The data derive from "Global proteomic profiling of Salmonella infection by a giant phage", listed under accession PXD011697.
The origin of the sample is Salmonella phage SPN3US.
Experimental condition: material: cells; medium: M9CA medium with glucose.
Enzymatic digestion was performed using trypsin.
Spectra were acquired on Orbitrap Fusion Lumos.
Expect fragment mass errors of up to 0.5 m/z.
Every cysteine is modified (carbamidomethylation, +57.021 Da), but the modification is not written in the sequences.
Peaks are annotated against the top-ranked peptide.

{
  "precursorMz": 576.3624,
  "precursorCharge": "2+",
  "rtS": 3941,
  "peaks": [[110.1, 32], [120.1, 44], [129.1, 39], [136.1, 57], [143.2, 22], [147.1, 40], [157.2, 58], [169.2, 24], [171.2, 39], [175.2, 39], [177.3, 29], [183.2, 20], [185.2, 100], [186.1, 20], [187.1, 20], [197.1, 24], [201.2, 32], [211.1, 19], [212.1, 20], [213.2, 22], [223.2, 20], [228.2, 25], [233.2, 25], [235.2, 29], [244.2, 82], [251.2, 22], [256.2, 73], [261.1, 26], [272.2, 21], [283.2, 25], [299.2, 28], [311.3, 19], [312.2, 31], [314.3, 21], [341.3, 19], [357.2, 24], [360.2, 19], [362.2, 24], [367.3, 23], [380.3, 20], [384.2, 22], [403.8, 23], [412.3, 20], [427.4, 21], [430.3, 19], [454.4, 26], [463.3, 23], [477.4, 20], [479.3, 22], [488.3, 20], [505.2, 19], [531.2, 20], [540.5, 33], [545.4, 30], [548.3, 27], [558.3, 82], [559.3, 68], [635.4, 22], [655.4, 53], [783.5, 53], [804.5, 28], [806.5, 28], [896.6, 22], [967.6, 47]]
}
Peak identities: y1-H2O 129.1 | y1 147.1 | a2 157.2 | b2 185.2 | a3 228.2 | y2 244.2 | b3 256.2 | a4 341.3 | y3 357.2 | b5-H2O 479.3 | y6 655.4 | y7 783.5 | y8 896.6 | y9 967.6
Proposed sequence: LAALQGQILPK - 0.50; alternatively LAALQGQIIPK - 0.50
I/L variants: identical fragment masses.
Observed mass: 1150.710 Da